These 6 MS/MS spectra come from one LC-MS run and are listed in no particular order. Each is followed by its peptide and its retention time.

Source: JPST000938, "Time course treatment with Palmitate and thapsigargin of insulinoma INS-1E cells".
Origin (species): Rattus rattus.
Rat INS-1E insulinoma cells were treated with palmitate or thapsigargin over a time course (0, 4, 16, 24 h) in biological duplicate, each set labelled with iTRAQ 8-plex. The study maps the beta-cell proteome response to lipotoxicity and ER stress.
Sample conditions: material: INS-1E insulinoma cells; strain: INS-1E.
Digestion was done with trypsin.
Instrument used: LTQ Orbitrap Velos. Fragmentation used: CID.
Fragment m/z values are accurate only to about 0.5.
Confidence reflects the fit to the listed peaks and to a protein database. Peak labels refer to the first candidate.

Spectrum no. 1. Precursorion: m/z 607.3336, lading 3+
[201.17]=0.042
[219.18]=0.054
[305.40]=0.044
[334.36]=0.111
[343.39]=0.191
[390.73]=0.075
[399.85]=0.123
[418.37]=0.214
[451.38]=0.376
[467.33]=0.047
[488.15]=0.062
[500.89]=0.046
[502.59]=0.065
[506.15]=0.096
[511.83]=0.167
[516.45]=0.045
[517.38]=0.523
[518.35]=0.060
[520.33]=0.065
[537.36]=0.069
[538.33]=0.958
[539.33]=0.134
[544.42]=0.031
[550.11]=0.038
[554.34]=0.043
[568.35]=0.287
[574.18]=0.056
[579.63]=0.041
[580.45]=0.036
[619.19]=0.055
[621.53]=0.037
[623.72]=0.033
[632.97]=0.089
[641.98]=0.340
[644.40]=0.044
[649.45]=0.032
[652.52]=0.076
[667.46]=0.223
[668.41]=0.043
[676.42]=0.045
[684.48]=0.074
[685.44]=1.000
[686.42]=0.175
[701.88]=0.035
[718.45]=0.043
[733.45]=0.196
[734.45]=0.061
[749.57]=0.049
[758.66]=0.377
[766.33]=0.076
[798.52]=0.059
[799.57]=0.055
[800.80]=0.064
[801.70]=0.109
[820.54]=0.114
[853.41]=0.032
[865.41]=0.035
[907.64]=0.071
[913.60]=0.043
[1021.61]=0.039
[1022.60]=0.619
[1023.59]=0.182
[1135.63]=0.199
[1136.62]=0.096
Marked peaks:
451.38	y1
538.33	y2
685.44	y3
343.39	y3^2
798.52	y4
399.85	y4^2
913.60	y5
500.89	y6^2
544.42	y7^2
652.52	y9^2
701.88	y10^2
418.37	b1
517.38	b2
733.45	b4
820.54	b5
907.64	b6
1022.60	b7
511.83	b7^2
1135.63	b8
568.35	b8^2
641.98	b9^2
520.33	y2-18
667.46	y3-18
632.97	b9-18^2
676.42	b10-18^2
518.35	b2 iso1
539.33	y2 iso1
686.42	y3 iso1
734.45	b4 iso1
1023.59	b7 iso1
1136.62	b8 iso1
Shortlist: {"(itraq8)-LVSESSDIM(ox)SK(itraq8)": 0.99}
tR = 48.2 min

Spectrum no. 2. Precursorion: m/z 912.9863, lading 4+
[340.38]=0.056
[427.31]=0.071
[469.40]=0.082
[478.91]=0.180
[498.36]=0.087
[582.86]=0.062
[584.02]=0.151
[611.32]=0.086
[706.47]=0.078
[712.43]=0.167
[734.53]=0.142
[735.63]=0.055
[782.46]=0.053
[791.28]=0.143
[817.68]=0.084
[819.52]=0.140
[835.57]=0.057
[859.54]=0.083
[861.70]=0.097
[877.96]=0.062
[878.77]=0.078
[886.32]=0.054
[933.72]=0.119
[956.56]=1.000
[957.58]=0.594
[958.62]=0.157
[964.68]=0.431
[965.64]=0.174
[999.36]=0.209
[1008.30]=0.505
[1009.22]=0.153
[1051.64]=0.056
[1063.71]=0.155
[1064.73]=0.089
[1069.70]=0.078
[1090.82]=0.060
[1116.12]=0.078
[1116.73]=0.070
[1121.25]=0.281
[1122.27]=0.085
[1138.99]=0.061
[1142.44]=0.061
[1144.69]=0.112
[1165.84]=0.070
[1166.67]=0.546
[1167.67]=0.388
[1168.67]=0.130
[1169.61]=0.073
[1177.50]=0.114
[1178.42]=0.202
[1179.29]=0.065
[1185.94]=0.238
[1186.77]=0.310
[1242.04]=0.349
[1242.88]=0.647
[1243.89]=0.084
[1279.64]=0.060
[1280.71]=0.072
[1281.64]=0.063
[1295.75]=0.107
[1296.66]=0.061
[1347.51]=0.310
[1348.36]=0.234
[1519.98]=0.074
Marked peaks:
427.31	y3
498.36	y4
611.32	y5
712.43	y6
859.54	y7
956.56	y8
478.91	y8^2
1069.70	y9
1166.67	y10
584.02	y10^2
1295.75	y11
861.70	y15^2
1142.44	y17^2
734.53	b4
835.57	b5
1063.71	b7
582.86	b8^2
1008.30	b13^2
1121.25	b15^2
1242.04	b17^2
1347.51	b19^2
1519.98	b22^2
1051.64	y9-18
999.36	b13-18^2
706.47	a4
964.68	b12^2 or b6
735.63	b4 iso1
957.58	y8 iso1
1064.73	b7 iso1
1167.67	y10 iso1
1296.66	y11 iso1
Shortlist: {"(itraq8)-SNLDTEVTTTK(itraq8)ESPEIEPLPFTLAHDR": 0.99}
tR = 68.0 min

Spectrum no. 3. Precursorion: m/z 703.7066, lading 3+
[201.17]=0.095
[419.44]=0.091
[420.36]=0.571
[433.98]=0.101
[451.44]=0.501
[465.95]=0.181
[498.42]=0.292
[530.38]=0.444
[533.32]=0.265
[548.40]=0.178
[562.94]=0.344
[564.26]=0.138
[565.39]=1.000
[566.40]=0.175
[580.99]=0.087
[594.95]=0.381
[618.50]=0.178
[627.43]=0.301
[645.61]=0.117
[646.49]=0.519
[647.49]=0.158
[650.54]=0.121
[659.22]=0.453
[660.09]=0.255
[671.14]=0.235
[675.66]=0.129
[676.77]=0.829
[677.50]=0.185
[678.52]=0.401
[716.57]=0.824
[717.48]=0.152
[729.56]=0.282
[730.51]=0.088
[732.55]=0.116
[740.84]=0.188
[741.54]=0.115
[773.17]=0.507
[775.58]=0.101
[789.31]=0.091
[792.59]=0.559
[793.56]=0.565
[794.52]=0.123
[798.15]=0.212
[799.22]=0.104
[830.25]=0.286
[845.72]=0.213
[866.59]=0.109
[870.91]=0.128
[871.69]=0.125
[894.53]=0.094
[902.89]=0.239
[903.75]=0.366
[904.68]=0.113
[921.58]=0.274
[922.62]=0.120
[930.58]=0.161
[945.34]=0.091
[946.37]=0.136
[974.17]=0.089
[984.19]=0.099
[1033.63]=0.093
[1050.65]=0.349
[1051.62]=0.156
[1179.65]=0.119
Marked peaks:
451.44	y1
565.39	y2
678.52	y3
792.59	y4
921.58	y5
1050.65	y6
1179.65	y7
732.55	y9^2
789.31	y10^2
845.72	y11^2
564.26	y11^3
420.36	b1
533.32	b2
646.49	b3
793.56	b4
930.58	b5
465.95	b5^2
530.38	b6^2
594.95	b7^2
716.57	b9^2
773.17	b10^2
830.25	b11^2
548.40	y2-17
1033.63	y6-17
618.50	a3
659.22	y8^2 or b8^2
775.58	y4-17 or b4-18
566.40	y2 iso1
647.49	b3 iso1
794.52	b4 iso1
922.62	y5 iso1
1051.62	y6 iso1
Shortlist: {"(itraq8)-DLIM(ox)HEEENLNK(itraq8)": 0.99}
tR = 51.4 min

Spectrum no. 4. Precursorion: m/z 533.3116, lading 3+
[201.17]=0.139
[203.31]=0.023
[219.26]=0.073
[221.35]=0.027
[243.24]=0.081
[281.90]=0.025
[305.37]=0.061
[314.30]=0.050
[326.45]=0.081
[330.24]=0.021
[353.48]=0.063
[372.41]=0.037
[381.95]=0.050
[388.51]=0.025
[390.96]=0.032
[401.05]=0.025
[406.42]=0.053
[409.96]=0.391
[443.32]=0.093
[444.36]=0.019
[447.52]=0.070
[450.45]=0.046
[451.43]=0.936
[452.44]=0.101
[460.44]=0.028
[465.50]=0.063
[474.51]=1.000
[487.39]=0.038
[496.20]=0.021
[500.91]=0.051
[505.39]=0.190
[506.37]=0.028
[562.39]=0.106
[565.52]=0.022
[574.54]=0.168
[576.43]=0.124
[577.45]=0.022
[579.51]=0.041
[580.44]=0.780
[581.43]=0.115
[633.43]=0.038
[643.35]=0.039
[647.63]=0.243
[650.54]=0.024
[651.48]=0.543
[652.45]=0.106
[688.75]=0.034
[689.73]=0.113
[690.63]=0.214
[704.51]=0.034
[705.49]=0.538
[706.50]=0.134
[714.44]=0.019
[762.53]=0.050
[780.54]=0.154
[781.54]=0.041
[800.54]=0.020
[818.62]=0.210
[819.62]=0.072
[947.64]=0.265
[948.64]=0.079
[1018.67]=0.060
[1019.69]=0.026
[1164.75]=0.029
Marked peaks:
451.43	y1
580.44	y2
651.48	y3
326.45	y3^2
780.54	y4
390.96	y4^2
447.52	y5^2
406.42	b1
505.39	b2
576.43	b3
705.49	b4
353.48	b4^2
818.62	b5
409.96	b5^2
947.64	b6
474.51	b6^2
1018.67	b7
574.54	b8^2
562.39	y2-18
633.43	y3-18
762.53	y4-18
487.39	b2-18
800.54	b5-18
500.91	b7-18^2
565.52	b8-18^2
452.44	y1 iso1
506.37	b2 iso1
577.45	b3 iso1
581.43	y2 iso1
652.45	y3 iso1
706.50	b4 iso1
781.54	y4 iso1
819.62	b5 iso1
948.64	b6 iso1
1019.69	b7 iso1
Shortlist: {"(itraq8)-TVAELEAEK(itraq8)": 0.99}
tR = 52.4 min

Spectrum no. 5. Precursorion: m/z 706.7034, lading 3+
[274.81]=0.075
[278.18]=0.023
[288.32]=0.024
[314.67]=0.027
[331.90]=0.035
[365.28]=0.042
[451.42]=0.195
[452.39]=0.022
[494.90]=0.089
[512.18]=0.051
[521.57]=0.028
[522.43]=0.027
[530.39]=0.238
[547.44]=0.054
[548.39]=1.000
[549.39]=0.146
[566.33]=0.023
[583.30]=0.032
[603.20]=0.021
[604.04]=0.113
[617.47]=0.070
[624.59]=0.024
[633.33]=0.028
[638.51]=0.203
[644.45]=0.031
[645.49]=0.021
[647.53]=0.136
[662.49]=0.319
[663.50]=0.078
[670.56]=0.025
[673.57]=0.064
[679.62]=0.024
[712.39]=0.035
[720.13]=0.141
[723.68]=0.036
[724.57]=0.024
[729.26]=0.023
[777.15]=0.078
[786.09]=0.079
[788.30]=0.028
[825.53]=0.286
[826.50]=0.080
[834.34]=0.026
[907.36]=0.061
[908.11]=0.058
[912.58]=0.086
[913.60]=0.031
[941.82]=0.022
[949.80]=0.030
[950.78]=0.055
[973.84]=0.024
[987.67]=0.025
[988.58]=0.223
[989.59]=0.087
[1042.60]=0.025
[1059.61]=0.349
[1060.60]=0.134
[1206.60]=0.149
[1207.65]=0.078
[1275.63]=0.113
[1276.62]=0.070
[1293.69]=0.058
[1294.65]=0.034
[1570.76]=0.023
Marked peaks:
451.42	y1
548.39	y2
274.81	y2^2
662.49	y3
331.90	y3^2
912.58	y5
712.39	b3
988.58	b5
494.90	b5^2
1206.60	b7
604.04	b7^2
1570.76	b10
786.09	b10^2
644.45	y3-18
720.13	b9-18^2
638.51	b8-18^2 or y8-18^2
647.53	y8^2 or b8^2
825.53	y4 or b4
1059.61	y6 or b6
452.39	y1 iso1
549.39	y2 iso1
663.50	y3 iso1
913.60	y5 iso1
989.59	b5 iso1
1207.65	b7 iso1
Shortlist: {"(itraq8)-YEDLYAFSYNPK(itraq8)": 0.99}
tR = 69.9 min

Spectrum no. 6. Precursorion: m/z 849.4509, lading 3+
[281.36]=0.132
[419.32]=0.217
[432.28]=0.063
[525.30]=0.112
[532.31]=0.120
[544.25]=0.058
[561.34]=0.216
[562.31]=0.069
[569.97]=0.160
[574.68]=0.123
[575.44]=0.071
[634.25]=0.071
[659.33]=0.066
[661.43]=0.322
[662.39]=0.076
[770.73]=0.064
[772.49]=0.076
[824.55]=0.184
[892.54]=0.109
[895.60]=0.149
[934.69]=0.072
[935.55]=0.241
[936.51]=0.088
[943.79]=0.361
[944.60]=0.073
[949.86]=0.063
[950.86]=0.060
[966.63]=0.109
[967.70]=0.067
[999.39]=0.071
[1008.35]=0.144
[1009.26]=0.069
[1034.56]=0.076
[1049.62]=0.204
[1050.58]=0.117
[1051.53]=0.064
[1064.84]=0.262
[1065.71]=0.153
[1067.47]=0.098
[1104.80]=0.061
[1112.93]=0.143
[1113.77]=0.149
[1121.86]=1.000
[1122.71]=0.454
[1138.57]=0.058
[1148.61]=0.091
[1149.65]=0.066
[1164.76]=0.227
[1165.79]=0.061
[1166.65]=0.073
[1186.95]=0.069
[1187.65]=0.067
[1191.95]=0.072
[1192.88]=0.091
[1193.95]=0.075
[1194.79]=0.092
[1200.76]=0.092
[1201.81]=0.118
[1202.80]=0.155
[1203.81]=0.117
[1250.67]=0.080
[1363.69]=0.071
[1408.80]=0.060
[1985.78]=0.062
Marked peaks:
432.28	y3
561.34	y4
281.36	y4^2
1138.57	y9
569.97	y9^2
634.25	y10^2
943.79	y16^2
1008.35	y17^2
1064.84	y18^2
419.32	b1
532.31	b2
661.43	b3
824.55	b4
895.60	b5
966.63	b6
1067.47	b7
1166.65	b8
1408.80	b10
1186.95	b18^2
544.25	y4-17
659.33	y5-17
772.49	y6-17
935.55	y7-17
1034.56	y8-17
1250.67	y10-17
1363.69	y11-17
1049.62	b7-18
1148.61	b8-18
562.31	y4 iso1
662.39	b3 iso1
936.51	y7-17 iso1
967.70	b6 iso1
Shortlist: {"(itraq8)-NLEYAATVLESVYIDETRR": 0.99}
tR = 87.8 min